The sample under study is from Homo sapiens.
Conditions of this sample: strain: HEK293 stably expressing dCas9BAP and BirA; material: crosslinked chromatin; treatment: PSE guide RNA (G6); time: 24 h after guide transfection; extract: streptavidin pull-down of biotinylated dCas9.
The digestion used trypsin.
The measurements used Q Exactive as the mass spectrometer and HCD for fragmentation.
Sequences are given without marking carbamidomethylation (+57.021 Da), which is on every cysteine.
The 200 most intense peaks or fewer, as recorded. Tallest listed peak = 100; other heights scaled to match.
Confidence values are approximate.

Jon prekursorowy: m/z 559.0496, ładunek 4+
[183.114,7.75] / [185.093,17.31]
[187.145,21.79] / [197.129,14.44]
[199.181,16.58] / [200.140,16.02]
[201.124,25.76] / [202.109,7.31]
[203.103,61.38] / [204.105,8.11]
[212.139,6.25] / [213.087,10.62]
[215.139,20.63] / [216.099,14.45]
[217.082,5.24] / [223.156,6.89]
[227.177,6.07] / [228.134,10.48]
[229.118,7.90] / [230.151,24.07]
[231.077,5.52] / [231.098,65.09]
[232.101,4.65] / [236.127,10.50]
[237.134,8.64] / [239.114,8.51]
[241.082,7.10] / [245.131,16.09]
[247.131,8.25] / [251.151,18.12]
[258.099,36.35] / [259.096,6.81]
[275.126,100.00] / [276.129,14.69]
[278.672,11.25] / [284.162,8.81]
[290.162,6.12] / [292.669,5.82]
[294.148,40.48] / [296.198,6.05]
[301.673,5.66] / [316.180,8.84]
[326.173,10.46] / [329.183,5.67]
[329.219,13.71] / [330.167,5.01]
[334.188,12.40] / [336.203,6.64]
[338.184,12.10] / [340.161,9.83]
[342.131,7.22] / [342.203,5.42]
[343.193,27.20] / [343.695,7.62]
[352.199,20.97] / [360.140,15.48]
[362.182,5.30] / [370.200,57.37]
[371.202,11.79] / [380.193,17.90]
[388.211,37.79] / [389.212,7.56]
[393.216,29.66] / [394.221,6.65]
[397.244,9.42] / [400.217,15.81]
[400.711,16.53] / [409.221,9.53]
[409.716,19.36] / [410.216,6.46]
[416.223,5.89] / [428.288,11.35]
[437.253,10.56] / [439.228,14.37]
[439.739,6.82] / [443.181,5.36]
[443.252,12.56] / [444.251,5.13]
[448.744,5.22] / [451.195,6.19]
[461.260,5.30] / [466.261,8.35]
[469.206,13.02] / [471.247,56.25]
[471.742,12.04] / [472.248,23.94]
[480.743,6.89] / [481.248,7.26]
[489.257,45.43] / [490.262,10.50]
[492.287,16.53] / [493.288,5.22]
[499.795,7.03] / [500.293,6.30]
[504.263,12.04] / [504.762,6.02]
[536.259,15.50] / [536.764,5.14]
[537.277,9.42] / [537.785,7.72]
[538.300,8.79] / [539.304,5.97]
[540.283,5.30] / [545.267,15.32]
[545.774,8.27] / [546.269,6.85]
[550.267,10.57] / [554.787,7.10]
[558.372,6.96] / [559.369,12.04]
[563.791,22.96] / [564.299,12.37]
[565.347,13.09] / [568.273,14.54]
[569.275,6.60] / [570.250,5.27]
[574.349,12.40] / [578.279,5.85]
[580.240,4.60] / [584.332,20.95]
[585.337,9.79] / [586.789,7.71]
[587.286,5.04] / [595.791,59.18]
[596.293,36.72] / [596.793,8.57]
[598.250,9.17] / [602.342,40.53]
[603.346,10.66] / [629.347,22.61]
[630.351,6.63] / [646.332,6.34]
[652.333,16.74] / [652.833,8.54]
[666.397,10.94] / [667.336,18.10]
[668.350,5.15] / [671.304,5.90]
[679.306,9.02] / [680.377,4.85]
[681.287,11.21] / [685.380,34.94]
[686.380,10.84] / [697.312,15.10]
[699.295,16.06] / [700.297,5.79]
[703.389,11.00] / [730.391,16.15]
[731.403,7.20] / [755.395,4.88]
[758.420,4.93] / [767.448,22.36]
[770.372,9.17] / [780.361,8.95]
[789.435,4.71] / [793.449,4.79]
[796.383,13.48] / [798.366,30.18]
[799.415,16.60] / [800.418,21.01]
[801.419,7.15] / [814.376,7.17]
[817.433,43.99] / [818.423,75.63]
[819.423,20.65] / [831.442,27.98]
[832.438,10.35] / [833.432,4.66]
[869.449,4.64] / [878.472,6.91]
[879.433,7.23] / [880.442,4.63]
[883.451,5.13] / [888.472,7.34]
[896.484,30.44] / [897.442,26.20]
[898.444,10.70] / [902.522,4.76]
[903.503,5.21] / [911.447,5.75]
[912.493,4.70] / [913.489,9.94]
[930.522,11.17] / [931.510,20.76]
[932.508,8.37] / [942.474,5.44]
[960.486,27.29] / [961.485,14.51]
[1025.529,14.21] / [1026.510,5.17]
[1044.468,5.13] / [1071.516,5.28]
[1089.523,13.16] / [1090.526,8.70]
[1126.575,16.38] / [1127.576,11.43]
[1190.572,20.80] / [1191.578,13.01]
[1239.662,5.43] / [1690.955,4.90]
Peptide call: HHITLTNLITEETTHVVM[+15.9949]K 99%
Modifications: oxidation on M18 | Precursor error: +5.4 ppm | Backbone bonds with an ion: 16 of 18 | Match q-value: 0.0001 | Protein's organism: Homo sapiens | Stretches of unproven order: M18-K19
Peak identities:
| m/z | ion |
|---|---|
| 185.09 | int. TT-H2O |
| 187.15 | int. IT-CO |
| 197.13 | int. IT-H2O |
| 199.18 | int. LI-CO |
| 200.14 | int. NL-CO |
| 203.10 | int. TT |
| 204.11 | int. TT 13C |
| 213.09 | int. TE-H2O |
| 215.14 | int. IT |
| 216.10 | int. TN |
| 223.16 | int. HI-CO |
| 227.18 | int. LI |
| 228.13 | int. NL |
| 230.15 | y2-CH4SO |
| 231.10 | int. TE |
| 232.10 | int. TE 13C |
| 236.13 | b4-H2O++ |
| 237.13 | int. HV |
| 239.11 | int. TH |
| 245.13 | b4++ |
| 247.13 | a2 |
| 251.15 | int. HI |
| 275.13 | b2 |
| 276.13 | b2 13C |
| 292.67 | b5-H2O++ |
| 294.15 | y2 |
| 301.67 | b5++ |
| 329.18 | int. LTN |
| 329.22 | y3-CH4SO |
| 336.20 | int. HVV |
| 338.18 | int. THV |
| 340.16 | int. TTH |
| 342.13 | int. TEE-H2O |
| 343.19 | b6-H2O++ |
| 343.70 | b6-H2O++ 13C |
| 352.20 | b6++ |
| 360.14 | int. TEE |
| 370.20 | b3-H2O |
| 371.20 | b3-H2O 13C |
| 388.21 | b3 |
| 389.21 | b3 13C |
| 393.22 | y3 |
| 394.22 | y3 13C |
| 400.22 | b7-H2O++ |
| 400.71 | b7-NH3++ |
| 409.22 | b7++ |
| 416.22 | y7++ |
| 428.29 | y4-CH4SO |
| 437.25 | int. THVV |
| 439.23 | int. TTHV |
| 448.74 | y8-CH4SO++ |
| 461.26 | a4 |
| 469.21 | int. ETTH |
| 471.25 | b4-H2O |
| 471.74 | y8-H2O++ |
| 472.25 | b4-H2O 13C |
| 480.74 | y8++ |
| 481.25 | y8++ 13C |
| 489.26 | b4 |
| 490.26 | b4 13C |
| 492.29 | y4 |
| 493.29 | y4 13C |
| 536.26 | y9-H2O++ |
| 536.76 | y9-H2O++ 13C |
| 545.27 | y9++ |
| 545.77 | y9++ 13C |
| 554.79 | parent-NH3++++ |
| 563.79 | y10-CH4SO++ |
| 565.35 | y5-CH4SO |
| 574.35 | a5 |
| 584.33 | b5-H2O |
| 585.34 | b5-H2O 13C |
| 586.79 | y10-H2O++ |
| 587.29 | y10-H2O++ 13C |
| 595.79 | y10++ |
| 596.29 | y10++ 13C |
| 596.79 | y10++ 13C2 |
| 602.34 | b5 |
| 603.35 | b5 13C |
| 629.35 | y5 |
| 630.35 | y5 13C |
| 652.33 | y11++ |
| 652.83 | y11++ 13C |
| 666.40 | y6-CH4SO |
| 685.38 | b6-H2O |
| 686.38 | b6-H2O 13C |
| 703.39 | b6 |
| 730.39 | y6 |
| 789.44 | a7 |
| 799.42 | b7-H2O |
| 817.43 | b7 |
| 831.44 | y7 |
| 832.44 | y7 13C |
| 896.48 | y8-CH4SO |
| 902.52 | a8 |
| 913.49 | b8-NH3 |
| 930.52 | b8 |
| 942.47 | y8-H2O |
| 960.49 | y8 |
| 961.49 | y8 13C |
| 1025.53 | y9-CH4SO |
| 1071.52 | y9-H2O |
| 1089.52 | y9 |
| 1090.53 | y9 13C |
| 1126.58 | y10-CH4SO |
| 1127.58 | y10-CH4SO 13C |
| 1190.57 | y10 |
| 1191.58 | y10 13C |
| 1239.66 | y11-CH4SO |